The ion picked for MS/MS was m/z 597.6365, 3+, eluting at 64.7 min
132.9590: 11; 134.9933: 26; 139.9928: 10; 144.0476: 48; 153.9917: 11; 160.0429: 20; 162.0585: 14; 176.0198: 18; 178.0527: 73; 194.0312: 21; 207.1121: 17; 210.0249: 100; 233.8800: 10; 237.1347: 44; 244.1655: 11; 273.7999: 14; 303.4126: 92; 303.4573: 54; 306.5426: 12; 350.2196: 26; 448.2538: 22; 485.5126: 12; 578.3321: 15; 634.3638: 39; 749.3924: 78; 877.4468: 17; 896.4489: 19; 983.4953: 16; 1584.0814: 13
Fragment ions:
y2 +PK: 244.1655
y4 +FG: 448.2538
y6 +SV: 634.3638
y7 +D: 749.3924
y8 +F: 896.4489
y9 +S: 983.4953
b2 +VH: 237.1347
b3 +L: 350.2196
b5 +LD: 578.3321
b8-H2O: 877.4468
Candidates:
1) VHLLDTESFDSVFGPK (firm, 99%)
Elemental formula: C82H123N19O26
Share of listed intensity explained: 33%
Bond coverage: 9 of 15
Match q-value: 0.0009
From protein: Nucleolar GTP-binding protein 2 (Dvir\GJ20899, B4LQ36)
Protein's organism: Drosophila virilis
Observed mass: 1789.888 Da

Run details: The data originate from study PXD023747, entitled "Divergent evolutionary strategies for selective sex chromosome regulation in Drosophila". The sample was taken from Drosophila virilis. Sample details: treatment: FLAG-only control pull-down; extract: anti-FLAG affinity purification, on-bead tryptic digest. Digestion protease: trypsin. Fragmentation by HCD; spectra measured on Q Exactive HF.